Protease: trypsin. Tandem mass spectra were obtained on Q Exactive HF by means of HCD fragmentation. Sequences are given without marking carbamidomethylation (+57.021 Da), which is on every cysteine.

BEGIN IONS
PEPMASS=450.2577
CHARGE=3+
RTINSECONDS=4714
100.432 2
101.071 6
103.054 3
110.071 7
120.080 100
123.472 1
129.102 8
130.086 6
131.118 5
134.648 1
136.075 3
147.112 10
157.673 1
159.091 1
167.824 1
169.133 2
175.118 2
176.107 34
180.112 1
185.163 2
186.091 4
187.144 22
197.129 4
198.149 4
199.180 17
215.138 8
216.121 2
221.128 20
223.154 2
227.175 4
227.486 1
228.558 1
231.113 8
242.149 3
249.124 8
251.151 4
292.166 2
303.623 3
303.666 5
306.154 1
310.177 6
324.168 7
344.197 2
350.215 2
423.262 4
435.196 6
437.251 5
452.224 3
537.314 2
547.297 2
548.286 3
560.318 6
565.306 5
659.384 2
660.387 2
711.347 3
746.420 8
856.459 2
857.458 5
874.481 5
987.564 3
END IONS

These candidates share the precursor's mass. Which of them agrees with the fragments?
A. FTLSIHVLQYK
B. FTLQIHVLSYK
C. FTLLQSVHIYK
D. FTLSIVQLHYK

Final answer: C, FTLLQSVHIYK.

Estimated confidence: secure
Peak assignments:
Q immonium: 101.07
H immonium: 110.07
F immonium: 120.08
y1-H2O: 129.10
y1-NH3: 130.09
Y immonium: 136.08
y1: 147.11
internal-TL-CO: 187.14
internal-TL-H2O: 197.13
internal-LL-CO: 199.18
internal-TL: 215.14
a2: 221.13
internal-HI-CO: 223.15
internal-LL: 227.18
b2-H2O: 231.11
internal-LQ: 242.15
b2: 249.12
internal-HI: 251.15
y2-H2O: 292.17
internal-SVH-H2O: 306.15
y2: 310.18
internal-SVH: 324.17
b3-H2O: 344.20
y3: 423.26
internal-SVHI: 437.25
internal-QSVH: 452.22
y4: 560.32
y5: 659.38
y6: 746.42
y7-H2O: 856.46
y7-NH3: 857.46
y7: 874.48
y8: 987.56